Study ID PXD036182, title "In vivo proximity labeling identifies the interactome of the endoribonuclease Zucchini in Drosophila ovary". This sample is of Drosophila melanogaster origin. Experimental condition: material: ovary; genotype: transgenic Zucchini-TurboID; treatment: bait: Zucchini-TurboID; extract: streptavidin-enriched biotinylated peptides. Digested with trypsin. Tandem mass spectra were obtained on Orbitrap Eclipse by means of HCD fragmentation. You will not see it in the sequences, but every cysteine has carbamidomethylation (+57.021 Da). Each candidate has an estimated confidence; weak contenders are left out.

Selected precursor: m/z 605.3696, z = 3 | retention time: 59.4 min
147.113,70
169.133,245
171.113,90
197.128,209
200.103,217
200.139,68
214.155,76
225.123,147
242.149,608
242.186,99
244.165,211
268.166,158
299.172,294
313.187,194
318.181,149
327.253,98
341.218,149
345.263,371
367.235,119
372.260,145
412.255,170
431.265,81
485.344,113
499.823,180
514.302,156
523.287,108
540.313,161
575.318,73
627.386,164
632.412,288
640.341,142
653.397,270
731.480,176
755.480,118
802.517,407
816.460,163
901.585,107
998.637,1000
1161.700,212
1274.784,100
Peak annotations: 147.113 y1+ | 244.165 y2+ | 372.260 y3+ | 485.344 y4+ | 632.412 y5+ | 731.480 y6+ | 802.517 y7+ | 901.585 y8+ | 998.637 y9+ | 499.823 y9++ | 1161.700 y10+ | 1274.784 y11+ | 242.149 b2+ | 341.218 b3+ | 412.255 b4+ | 540.313 b5+ | 653.397 b6+ | 816.460 b7+ | 225.123 b2-NH3+ | 523.287 b5-NH3+ | 214.155 a2+ | 169.133 internal PV-CO | 171.113 internal VA | 197.128 internal PV | 200.103 internal AQ | 242.186 internal IK | 268.166 internal PVA | 299.172 internal QVA | 313.187 internal AQL | 318.181 internal AVF | 367.235 internal PVAV | 431.265 internal AVFI | 514.302 internal PVAVF | 627.386 internal PVAVFI
Best candidate: LQVAQLYPVAVFIKPK
Est. probability: 99%
Modified residues: none
Formula: C89H144N20O20
Calculated monoisotopic mass: 1813.0866 Da
Cleavages seen: 14 of 15
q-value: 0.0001
Protein match: Disks large 1 tumor suppressor protein (dlg1, P31007)
Protein's organism: Drosophila melanogaster
Precursor neutral mass: 1813.087 Da